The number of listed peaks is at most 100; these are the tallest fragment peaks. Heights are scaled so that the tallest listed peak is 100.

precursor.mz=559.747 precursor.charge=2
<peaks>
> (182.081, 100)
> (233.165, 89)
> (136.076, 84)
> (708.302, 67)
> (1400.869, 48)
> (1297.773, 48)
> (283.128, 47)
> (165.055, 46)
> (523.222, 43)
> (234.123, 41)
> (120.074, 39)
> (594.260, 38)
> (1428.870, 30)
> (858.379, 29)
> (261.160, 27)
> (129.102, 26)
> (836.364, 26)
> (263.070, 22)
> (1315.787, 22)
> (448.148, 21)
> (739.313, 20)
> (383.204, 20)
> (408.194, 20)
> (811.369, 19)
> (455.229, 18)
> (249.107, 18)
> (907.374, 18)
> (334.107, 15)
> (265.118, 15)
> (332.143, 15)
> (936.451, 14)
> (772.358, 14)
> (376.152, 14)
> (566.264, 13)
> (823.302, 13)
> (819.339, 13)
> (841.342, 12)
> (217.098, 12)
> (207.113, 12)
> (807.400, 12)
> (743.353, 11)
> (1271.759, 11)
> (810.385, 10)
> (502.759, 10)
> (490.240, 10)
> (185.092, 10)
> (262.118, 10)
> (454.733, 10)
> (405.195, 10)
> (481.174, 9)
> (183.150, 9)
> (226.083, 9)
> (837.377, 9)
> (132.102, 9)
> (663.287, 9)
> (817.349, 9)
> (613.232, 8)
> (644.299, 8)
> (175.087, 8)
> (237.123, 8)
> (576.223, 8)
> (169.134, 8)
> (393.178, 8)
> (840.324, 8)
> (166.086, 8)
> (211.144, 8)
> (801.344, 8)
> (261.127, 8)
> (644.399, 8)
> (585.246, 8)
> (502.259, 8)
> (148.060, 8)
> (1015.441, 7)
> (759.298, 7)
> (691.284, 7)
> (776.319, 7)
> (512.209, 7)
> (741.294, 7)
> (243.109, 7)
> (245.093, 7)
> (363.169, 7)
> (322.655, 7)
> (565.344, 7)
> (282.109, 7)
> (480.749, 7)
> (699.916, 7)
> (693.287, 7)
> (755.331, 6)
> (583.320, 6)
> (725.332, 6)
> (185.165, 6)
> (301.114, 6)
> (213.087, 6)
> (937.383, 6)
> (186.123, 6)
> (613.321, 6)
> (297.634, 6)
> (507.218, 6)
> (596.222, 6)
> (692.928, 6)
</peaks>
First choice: FIM[+15.9949]DANQTY, probability 99%
Chemical formula: C49H71N11O17S; Matched intensity: 41%; Cleavages seen: 7 of 8; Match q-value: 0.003; Taxon: Homo sapiens; Stretches of unproven order: F1-I2
Fragment annotation: {"182.081": "y1", "233.165": "a2", "136.076": "immonium Y", "708.302": "b6", "283.128": "y2", "523.222": "b4", "594.260": "b5", "261.160": "b2", "836.364": "b7", "448.148": "internal M[+15.9949]DAN", "408.194": "b3", "334.107": "internal M[+15.9949]DA", "265.118": "y2-H2O", "772.358": "b7-CH4SO", "376.152": "internal IM[+15.9949]D", "566.264": "a5", "819.339": "b7-NH3", "393.178": "y3-H2O", "840.324": "y7-H2O", "693.287": "y6-H2O", "301.114": "internal DAN", "507.218": "y4-H2O"}

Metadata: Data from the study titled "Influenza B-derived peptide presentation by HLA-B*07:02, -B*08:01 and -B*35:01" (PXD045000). Sample from Homo sapiens. Experimental condition: strain: C1R.B*35:01; material: B-lymphoblastoid cells; genotype: transfected with HLA-B*35:01; treatment: uninfected; extract: HLA class I peptides immunopurified with W6/32 antibody; fraction: pool 7. Keep in mind that nobody digested this sample with a protease before measuring it. MS instrument: Q Exactive.